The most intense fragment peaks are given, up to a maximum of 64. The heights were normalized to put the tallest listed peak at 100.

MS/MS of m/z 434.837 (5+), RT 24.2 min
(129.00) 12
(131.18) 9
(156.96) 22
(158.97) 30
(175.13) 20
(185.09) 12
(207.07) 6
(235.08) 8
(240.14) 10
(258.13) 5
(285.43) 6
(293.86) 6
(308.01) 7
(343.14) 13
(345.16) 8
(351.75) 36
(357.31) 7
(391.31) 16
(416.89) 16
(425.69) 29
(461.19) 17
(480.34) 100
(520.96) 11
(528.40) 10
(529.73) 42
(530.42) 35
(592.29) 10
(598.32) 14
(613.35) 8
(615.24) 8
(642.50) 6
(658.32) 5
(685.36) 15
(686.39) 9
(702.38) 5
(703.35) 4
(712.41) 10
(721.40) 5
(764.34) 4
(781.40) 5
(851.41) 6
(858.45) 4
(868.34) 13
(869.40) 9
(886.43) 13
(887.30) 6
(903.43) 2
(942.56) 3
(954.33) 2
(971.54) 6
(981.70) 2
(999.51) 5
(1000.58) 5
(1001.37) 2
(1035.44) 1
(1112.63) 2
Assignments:
| m/z | ion |
|---|---|
| 175.13 | y1 +R |
| 702.38 | y5 |
| 351.75 | y5(2+) |
| 480.34 | y8(2+) +SAV |
| 529.73 | y9(2+) +V |
| 615.24 | b6 |
| 712.41 | b7 +P |
| 886.43 | b9 +SS |
| 999.51 | b10 +L |
| 1112.63 | b11 +L |
| 942.56 | y8-17 |
| 598.32 | b6-17 |
| 781.40 | b8-18 |
| 868.34 | b9-18 |
| 858.45 | a9 |
| 391.31 | y10(3+) or b8-18(2+) |
| 685.36 | b14(2+) or y5-17 |
| 887.30 | b9 M+1 |
Match: QDGRGTPSSLLVSAVPHHRR (secure)
Calculated mass: 2169.1515 Da
Share of listed intensity explained: 46%
Cleavages seen: 8 of 19
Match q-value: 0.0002
From protein: Myotubularin-related protein 5 (Sbf1, Q6ZPE2)
Residues: 1688-1707
Precursor neutral mass: 2169.149 Da
Order not shown by the fragments: Q1-T6, S13-V15, P16-R19

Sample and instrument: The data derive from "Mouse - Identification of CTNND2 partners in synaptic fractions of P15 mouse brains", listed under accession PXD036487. The sample under study is from Mus musculus. Enzyme used for proteolysis: trypsin. Fragmentation by HCD; spectra measured on Orbitrap Fusion. Fragment tolerance: 0.5 m/z.